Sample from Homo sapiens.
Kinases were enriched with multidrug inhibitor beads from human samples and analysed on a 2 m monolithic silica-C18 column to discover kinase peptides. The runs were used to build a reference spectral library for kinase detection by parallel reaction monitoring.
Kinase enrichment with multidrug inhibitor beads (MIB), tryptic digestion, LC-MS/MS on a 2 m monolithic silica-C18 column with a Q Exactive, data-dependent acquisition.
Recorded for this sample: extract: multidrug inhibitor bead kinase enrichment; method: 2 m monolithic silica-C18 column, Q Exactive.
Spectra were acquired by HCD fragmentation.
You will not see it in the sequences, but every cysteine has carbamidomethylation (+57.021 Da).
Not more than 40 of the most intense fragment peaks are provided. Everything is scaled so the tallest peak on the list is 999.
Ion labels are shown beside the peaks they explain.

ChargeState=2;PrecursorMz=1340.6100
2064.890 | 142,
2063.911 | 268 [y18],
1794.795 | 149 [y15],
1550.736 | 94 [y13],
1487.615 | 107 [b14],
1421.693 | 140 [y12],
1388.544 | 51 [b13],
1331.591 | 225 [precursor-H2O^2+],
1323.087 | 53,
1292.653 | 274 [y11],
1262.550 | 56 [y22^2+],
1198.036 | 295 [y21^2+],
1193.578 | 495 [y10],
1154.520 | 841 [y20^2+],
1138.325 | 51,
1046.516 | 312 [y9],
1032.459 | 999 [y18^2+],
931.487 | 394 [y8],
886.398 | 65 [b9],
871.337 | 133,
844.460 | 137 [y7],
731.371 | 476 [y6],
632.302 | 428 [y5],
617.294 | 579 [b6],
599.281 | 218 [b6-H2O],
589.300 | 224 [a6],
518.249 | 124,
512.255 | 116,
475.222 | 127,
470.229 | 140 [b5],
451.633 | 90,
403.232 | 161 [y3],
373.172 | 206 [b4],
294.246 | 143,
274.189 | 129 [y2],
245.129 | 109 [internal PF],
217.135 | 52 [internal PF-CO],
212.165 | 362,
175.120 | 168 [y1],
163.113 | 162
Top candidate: VGESPFPGDDEEEVFDSIVNDEVR
Chance of being right: 0.99
PTMs: none
Formula: C115H170N28O46
Mass error: +8.6 ppm
Matched intensity: 84%
Neutral mass: 2679.205 Da
Order not shown by the fragments: V1-G2, P7-D9, D10-E11, N20-D21